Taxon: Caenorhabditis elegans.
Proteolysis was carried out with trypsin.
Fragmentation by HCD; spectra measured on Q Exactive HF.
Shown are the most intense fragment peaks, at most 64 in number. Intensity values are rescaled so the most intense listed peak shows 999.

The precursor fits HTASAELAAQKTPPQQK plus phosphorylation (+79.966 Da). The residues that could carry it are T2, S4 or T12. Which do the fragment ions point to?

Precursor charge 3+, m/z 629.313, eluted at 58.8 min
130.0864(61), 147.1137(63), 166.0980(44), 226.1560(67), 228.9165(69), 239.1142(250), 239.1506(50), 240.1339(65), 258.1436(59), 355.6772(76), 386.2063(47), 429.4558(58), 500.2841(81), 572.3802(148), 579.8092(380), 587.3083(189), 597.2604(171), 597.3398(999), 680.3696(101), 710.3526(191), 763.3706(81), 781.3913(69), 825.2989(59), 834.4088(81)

The observation of b7++ at 355.6772, b6+ at 597.2604 and b7+ at 710.3526 is consistent with T12 and inconsistent with S4. The evidence from b2+ at 239.1142, b6+ at 597.2604 and b7+ at 710.3526 fits T12 and not T2. site: T12 | peptide: HTASAELAAQKT[Phospho]PPQQK.

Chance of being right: 99%
Peak identities: 130.0864: y1-NH3+; 147.1137: y1+; 239.1142: b2+; 258.1436: y2-NH3+; 355.6772: b7++; 386.2063: y3-NH3+; 500.2841: y4+; 597.2604: b6+; 597.3398: y5+; 680.3696: y6-H3PO4+; 710.3526: b7+; 763.3706: b8-H2O+; 781.3913: b8+; 834.4088: b9-H2O+